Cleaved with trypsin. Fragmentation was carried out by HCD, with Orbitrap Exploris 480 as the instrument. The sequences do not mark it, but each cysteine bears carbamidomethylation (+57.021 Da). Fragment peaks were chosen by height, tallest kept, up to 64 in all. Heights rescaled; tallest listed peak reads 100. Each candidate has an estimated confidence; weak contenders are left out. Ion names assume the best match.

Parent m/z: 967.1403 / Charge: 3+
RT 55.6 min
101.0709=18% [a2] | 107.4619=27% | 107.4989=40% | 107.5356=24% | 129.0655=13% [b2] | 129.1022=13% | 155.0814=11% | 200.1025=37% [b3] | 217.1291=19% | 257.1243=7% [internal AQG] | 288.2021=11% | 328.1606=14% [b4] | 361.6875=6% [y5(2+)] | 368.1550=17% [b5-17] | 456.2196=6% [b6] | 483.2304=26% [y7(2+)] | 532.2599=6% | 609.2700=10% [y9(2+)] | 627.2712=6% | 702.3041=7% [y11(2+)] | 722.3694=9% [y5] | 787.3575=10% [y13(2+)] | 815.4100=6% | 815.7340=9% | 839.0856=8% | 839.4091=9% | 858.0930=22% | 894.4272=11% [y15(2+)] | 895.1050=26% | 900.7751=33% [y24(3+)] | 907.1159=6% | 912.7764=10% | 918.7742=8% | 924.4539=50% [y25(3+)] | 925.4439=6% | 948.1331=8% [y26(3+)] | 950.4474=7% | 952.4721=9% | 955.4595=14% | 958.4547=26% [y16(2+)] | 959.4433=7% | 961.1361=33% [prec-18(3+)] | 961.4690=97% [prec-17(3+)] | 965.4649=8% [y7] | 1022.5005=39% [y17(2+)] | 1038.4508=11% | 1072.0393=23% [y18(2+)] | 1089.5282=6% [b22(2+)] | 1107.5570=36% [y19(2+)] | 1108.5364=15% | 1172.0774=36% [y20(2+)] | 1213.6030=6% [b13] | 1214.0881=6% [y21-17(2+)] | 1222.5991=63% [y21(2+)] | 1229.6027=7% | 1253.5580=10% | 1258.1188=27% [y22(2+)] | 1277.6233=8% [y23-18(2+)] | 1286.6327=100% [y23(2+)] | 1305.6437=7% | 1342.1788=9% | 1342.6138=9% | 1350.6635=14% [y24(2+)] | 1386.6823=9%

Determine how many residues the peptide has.
It has 27 residues.

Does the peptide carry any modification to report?
No modifications to list.

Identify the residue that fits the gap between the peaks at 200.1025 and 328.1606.
For a gap of 128.0581, the match is glutamine (Q), with residue mass 128.0586.

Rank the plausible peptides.
GAAQGATEAVKQTLGLGEHDQDNRRNY
Assignment confidence: confident, 99%
Alternatives: nothing close